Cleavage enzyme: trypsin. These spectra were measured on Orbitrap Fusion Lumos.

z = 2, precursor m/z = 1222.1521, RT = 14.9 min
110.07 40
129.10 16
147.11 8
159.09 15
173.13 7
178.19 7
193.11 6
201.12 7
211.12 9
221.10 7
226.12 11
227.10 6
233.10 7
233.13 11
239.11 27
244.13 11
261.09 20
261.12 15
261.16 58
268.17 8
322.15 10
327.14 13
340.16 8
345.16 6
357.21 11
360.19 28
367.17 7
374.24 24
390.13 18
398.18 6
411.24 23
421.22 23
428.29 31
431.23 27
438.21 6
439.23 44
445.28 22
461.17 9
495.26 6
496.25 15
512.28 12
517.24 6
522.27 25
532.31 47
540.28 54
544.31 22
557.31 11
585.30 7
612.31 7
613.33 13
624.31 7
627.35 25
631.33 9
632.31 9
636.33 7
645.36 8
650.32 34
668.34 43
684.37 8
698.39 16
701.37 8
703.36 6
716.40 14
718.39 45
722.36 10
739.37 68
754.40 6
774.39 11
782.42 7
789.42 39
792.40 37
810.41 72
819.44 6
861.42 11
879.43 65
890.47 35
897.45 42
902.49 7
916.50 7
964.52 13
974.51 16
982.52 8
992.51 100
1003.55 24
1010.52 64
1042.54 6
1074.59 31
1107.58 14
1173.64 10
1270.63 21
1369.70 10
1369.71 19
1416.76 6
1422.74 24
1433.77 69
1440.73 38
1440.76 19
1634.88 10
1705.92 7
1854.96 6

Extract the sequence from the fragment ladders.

Precursor: m/z 1222.1521; charge: 2+; neutral mass: 2442.290 Da.

Reading the y ions from the C-terminus, with water plus a proton (19.018) as the start:
y1 147.11: +128.09 = K
y2 261.16: +114.05 = N
y3 374.24: +113.08 = L/I
y4 445.28: +71.04 = A
y5 532.31: +87.03 = S
y6 718.39: +186.08 = W
y7 789.42: +71.03 = A
y8 890.47: +101.05 = T
y9 1003.55: +113.08 = L/I
y10 1074.59: +71.04 = A
y(n) 1433.77: +359.18 = a gap, left open
End of the y ladder to MH+: 1009.53 = a gap, left open

b series from the N-terminal end, starting value H+ (1.007):
b2 201.12: +200.11 = perhaps L/I + S, or T + V (order unknown)
b4 439.23: +238.11 = perhaps H + T (order unknown)
b5 540.28: +101.05 = T
b6 668.34: +128.06 = Q
b7 739.37: +71.03 = A
b8 810.41: +71.04 = A
b9 897.45: +87.04 = S
b10 1010.52: +113.07 = L/I
b11 1107.58: +97.06 = P
b12 1270.63: +163.05 = Y
b13 1369.71: +99.08 = V
b14 1440.73: +71.02 = A

That gives (200.11 Da)(238.11 Da)TQAASLPYVALTAWSALNK; these steps do not settle the rest. Any L could be I.

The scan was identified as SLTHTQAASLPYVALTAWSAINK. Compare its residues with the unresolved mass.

200.11 Da is SL, whose residues add up to 200.116.
238.11 Da is TH, whose residues add up to 238.107.
Whole peptide: calculated 2442.291 Da, measured 2442.290.

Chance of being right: 99%
Annotation: 110.07 is immonium H, 129.10 is y1-H2O, 147.11 is y1, 159.09 is immonium W, 173.13 is a2, 201.12 is b2, 211.12 is internal-TH-CO, 221.10 is internal-TH-H2O, 233.13 is internal-PY-CO, 239.11 is internal-TH, 244.13 is y2-NH3, 261.12 is internal-PY, 261.16 is y2, 327.14 is internal-AWS-H2O, 340.16 is internal-THT, 345.16 is internal-AWS, 357.21 is y3-NH3, 360.19 is internal-PYV, 367.17 is internal-HTQ, 374.24 is y3, 411.24 is a4, 421.22 is b4-H2O, 431.23 is internal-PYVA, 438.21 is internal-HTQA, 439.23 is b4, 445.28 is y4, 512.28 is a5, 522.27 is b5-H2O, 532.31 is y5, 540.28 is b5, 544.31 is internal-PYVAL, 645.36 is internal-PYVALT, 650.32 is b6-H2O, 668.34 is b6, 701.37 is y6-NH3, 718.39 is y6, 739.37 is b7, 782.42 is a8, 789.42 is y7, 792.40 is b8-H2O, 810.41 is b8, 879.43 is b9-H2O, 890.47 is y8, 897.45 is b9, 992.51 is b10-H2O, 1003.55 is y9, 1010.52 is b10, 1074.59 is y10, 1107.58 is b11, 1270.63 is b12, 1369.71 is b13, 1416.76 is y13-NH3, 1422.74 is b14-H2O, 1433.77 is y13, 1440.73 is b14